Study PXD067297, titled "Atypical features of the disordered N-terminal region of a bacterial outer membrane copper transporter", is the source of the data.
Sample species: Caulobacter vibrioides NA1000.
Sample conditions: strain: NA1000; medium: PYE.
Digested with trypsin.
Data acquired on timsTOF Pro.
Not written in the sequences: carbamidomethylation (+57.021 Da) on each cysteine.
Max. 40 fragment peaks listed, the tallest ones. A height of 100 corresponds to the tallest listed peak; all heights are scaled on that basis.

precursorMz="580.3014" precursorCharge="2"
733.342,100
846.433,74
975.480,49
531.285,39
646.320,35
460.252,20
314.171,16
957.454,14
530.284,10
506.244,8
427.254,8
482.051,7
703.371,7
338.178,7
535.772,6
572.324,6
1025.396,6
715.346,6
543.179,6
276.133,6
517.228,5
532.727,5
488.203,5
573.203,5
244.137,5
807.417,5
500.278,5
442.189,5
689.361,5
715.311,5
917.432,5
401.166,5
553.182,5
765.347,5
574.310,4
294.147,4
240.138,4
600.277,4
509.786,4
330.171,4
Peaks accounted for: 460.252 (y4); 531.285 (y5 +A); 646.320 (y6 +D); 733.342 (y7 +S); 846.433 (y8 +L); 975.480 (y9 +E); 314.171 (b3 +ALE); 427.254 (b4 +L); 715.346 (y7-H2O); 957.454 (y9-H2O); 535.772 (y10-H2O²⁺); 401.166 (internal-DADV)
Suggested sequence: ALELSDADVAR - 0.99
PTMs: none; Molecular formula: C48H82N14O19; Precursor error: +0.2 ppm; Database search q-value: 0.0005; Source protein: GNAT-family holdfast biogenesis protein HfsK (hfsK, A0A0H3CE47); Protein's organism: Caulobacter vibrioides; Measured neutral mass: 1158.588 Da